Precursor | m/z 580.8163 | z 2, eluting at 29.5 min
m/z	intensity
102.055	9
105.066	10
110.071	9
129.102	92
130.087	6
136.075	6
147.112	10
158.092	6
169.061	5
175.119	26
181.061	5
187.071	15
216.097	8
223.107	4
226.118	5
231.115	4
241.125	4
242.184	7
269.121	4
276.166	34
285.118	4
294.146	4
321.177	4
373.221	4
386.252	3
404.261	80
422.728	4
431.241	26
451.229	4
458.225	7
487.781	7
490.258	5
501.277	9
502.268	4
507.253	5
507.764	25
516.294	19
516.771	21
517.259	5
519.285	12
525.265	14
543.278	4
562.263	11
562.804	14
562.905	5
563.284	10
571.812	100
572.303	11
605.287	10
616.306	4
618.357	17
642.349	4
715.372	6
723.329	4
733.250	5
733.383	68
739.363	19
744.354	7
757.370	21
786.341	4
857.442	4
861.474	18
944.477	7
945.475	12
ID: EGLKDVDTRK (99%)
Calculated monoisotopic mass: 1159.6197 Da
Precursor error: -1.4 ppm
Explained intensity: 69%
Bonds covered: 8 of 9
Protein: Iron-sulfur clusters transporter ABCB7, mitochondrial (Abcb7, Q61102)
Species: Mus musculus
Measured neutral mass: 1159.618 Da
Residues whose order the peaks leave open: T8-R9
Fragment annotation:
102.055	a1
129.102	y1-H2O
130.087	y1-NH3
147.112	y1
169.061	b2-H2O
187.071	b2
242.184	LK internal
386.252	y3-H2O
404.261	y3
422.728	y7-NH3²⁺
431.241	y7²⁺
458.225	KDVD internal
487.781	y8²⁺
501.277	y4-H2O
507.764	b9²⁺
516.294	y9²⁺
519.285	y4
525.265	b5-H2O
543.278	b5
571.812	prec-H2O²⁺
572.303	prec-NH3²⁺
618.357	y5
642.349	b6
715.372	y6-H2O
733.383	y6
739.363	b7-H2O
757.370	b7
861.474	y7

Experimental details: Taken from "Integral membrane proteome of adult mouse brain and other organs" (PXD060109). Sampled organism(s): Mus musculus. Conditions of this sample: genotype: wild type; material: spleen; extract: integral membrane fraction (carbonate-extracted); time: adult. Cleavage enzyme: trypsin.